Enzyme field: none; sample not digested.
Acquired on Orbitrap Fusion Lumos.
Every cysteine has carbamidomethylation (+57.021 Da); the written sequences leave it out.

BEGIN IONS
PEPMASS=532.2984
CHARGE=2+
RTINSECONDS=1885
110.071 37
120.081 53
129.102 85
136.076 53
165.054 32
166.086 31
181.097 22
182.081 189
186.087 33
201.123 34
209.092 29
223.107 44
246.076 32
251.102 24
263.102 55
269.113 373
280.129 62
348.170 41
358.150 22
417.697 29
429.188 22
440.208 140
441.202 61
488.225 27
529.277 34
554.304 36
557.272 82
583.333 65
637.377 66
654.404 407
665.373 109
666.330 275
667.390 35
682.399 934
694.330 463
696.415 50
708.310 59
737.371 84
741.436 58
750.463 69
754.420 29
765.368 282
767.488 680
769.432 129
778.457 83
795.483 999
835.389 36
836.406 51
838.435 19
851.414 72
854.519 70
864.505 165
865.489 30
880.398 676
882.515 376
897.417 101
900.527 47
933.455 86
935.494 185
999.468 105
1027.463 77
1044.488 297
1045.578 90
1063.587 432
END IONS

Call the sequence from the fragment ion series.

Precursor neutral mass is 1062.582 Da (m/z 532.2984, charge state 2+).

y series read C-terminus first; origin at water plus a proton (19.018):
y1 182.081: +163.063 = Y
y2 269.113: +87.032 = S
y 838.435: +569.322 = a gap (residues unknown)
y 935.494: +97.059 = P
Final y -> MH+: 128.10 = K

b ladder from the N-terminus, baseline proton = 1.007:
b 583.333: +582.326 = a gap (residues unknown)
b 682.399: +99.066 = V
b 795.483: +113.084 = L/I
b 882.515: +87.032 = S
From the last b ion to the whole peptide (MH+ - H2O): 163.06 = Y

Between the cleavages of b 583.333 and y 838.435, by the precursor mass: 357.17 = a gap (residues unknown)

These steps get as far as KP<357.17>VLSY, leaving the gaps open. Each L may be isoleucine.

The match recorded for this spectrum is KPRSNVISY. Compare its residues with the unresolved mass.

- RSN: calculated 357.176, observed 357.17
Its calculated mass is 1062.582 Da, and the precursor gives 1062.582.

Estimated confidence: 99%
Peak identities: y1 182.081; y2 269.113; y7 838.435; y8 935.494; b5 583.333; b6 682.399; b7 795.483; b8 882.515; y2-H2O 251.102; b6-NH3 665.373; b7-NH3 778.457; b8-H2O 864.505; b8-NH3 865.489; a6 654.404; a7 767.488; a8 854.519; prec 1063.587; internal-PRSNV 554.304; internal-PRSNVI 667.390; immonium Y 136.076
Probably mixed in: EPKGYHANF, charge 2, m/z 531.75; its peaks: y1 166.086; y2 280.129; y4 488.225; y6 708.310; y7 836.406; b8 897.417; y8 933.455